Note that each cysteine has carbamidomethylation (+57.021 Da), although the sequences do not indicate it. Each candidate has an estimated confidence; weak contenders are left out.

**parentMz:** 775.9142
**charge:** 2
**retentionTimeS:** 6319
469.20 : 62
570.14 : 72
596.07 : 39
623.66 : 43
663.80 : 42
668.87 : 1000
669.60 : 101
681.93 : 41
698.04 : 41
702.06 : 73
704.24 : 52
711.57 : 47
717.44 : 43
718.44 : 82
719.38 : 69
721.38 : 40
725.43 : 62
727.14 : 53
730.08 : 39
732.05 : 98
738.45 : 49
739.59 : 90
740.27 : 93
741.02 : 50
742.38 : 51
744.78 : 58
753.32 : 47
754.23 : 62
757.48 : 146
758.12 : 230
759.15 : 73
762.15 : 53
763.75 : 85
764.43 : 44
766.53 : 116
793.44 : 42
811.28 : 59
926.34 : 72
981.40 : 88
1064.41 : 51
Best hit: ITPEALDAAVTFFR
Chance of being right: 0.99
Modifications: none | Mass error: -0.1 ppm | Intensity explained: 39% | Cleavages seen: 4 of 13 | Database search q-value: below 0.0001 | Species: Escherichia coli | Neutral mass: 1549.814 Da
Peak labels: [(469.20, "y3"), (570.14, "y4"), (668.87, "y12 2+"), (740.27, "y6 or b7"), (926.34, "y8"), (981.40, "b10"), (1064.41, "b11-H2O")]

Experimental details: The specimen is from Escherichia coli. The sample: method: C18 nanoLC, Orbitrap Fusion Lumos, positive mode, DDA CID. The sample was digested using trypsin. Method used for fragmentation: CID. Expect fragment mass errors of up to 0.5 m/z.